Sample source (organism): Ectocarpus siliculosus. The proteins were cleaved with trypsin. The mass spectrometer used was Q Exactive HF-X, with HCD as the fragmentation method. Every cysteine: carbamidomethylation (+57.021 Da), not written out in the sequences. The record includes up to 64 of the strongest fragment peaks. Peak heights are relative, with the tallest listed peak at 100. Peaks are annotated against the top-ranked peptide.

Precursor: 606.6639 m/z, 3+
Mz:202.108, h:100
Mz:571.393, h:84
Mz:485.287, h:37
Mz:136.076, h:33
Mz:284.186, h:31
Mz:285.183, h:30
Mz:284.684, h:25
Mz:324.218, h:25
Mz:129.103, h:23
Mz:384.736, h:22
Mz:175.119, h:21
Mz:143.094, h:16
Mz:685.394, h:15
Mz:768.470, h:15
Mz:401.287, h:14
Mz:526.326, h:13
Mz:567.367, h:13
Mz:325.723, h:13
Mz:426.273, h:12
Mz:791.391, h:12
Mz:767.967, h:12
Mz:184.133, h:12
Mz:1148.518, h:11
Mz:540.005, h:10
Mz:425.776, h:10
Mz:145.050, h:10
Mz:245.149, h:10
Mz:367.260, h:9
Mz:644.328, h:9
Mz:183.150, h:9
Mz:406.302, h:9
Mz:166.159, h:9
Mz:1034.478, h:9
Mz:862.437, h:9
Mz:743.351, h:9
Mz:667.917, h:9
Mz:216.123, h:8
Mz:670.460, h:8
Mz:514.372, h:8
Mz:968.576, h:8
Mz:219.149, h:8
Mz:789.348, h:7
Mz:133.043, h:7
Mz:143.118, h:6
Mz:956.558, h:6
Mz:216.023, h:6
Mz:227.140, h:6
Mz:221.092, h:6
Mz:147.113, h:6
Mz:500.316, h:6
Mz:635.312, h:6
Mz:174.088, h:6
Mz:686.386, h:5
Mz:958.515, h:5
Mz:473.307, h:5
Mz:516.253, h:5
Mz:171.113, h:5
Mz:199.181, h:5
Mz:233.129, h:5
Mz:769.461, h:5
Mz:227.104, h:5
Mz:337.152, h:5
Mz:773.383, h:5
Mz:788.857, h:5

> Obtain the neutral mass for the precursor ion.
The calculation (m/z − 1.00728) × 3 returns 1816.970 Da.

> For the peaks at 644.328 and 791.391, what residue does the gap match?
Gap 147.063: phenylalanine (F), residue mass 147.068.

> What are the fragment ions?
- y1, 175.119
- y3, 401.287
- y4, 514.372
- y5, 571.393
- y6, 670.460
- y9, 956.558
- b6, 644.328
- b7, 791.391
- b8, 862.437
- b10, 1034.478
- b11, 1148.518
- b7-H2O, 773.383

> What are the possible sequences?
KTLDEGFAGDNVGILLR
Est. probability: 99%
Lower-ranked matches: none

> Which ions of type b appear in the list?
b6, b7, b8, b10 and b11.

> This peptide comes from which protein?
Elongation factor Tu, chloroplastic (tufA, D1J725), residues 274 to 290.